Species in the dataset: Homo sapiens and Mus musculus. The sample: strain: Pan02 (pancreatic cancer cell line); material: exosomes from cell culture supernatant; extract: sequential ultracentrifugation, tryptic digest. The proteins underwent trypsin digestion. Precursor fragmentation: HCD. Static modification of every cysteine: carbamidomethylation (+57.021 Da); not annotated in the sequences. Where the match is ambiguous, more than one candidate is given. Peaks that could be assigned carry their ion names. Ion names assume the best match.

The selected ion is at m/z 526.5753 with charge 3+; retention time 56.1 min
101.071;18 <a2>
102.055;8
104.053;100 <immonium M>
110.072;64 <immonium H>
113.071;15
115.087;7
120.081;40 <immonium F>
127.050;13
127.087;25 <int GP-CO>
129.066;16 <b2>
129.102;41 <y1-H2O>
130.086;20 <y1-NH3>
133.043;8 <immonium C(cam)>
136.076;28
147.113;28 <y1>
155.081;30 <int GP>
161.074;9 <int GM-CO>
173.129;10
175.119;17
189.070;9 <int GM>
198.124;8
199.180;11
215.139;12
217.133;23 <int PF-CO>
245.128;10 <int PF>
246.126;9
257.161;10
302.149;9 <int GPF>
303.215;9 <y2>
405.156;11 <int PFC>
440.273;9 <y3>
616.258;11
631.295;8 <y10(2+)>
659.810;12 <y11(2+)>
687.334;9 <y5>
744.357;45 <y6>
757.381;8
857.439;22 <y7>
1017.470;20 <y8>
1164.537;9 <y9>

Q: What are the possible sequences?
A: {"AGMGPFCLGCSHRK": "99%"}